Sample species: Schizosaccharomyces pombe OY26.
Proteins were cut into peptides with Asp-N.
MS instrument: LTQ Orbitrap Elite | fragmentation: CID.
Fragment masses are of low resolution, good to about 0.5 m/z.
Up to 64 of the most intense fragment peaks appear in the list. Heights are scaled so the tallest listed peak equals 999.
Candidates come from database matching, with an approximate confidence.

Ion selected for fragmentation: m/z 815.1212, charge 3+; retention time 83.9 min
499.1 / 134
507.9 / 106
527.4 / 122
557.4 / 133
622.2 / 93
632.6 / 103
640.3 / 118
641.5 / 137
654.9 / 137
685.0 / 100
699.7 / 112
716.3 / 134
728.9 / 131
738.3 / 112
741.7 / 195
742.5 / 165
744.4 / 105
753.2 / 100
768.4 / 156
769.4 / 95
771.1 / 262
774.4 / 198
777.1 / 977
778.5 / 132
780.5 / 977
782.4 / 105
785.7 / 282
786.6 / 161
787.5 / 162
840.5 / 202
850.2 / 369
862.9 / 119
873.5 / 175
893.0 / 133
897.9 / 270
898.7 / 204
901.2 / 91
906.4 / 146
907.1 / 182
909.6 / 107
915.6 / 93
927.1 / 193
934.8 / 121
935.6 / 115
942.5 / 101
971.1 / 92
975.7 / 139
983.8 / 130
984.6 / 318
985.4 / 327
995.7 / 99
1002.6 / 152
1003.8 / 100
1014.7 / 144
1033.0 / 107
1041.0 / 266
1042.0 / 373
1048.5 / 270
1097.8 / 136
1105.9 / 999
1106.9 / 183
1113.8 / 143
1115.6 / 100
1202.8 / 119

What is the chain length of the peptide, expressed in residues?
Residue count: 23.

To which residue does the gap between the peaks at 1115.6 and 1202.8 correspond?
Spacing 87.2 -> serine (S), residue mass 87.0.

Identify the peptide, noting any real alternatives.
1. DGSGSVQRKVVQSLEKIGVLEKS: very strong, 99%

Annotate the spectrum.
507.9 → b10++
557.4 → b11++ or y5-H2O
632.6 → y6
777.1 → y22+++ or b15-H2O++
780.5 → b22+++
787.5 → b8
850.2 → b16++
873.5 → y8
915.6 → b9
971.1 → y17++
984.6 → b19++
1002.6 → y9
1003.8 → y9 isotope
1014.7 → b10
1041.0 → b20++
1105.9 → b21++
1113.8 → b11
1115.6 → y10
1202.8 → y11

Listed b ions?
b8, b9, b10, b11, b16, b19, b20, b21 and b22.

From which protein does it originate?
Small ribosomal subunit protein eS19A (rps1901, P58234), residues 94 to 116 (other genes whose proteins hold it: 1).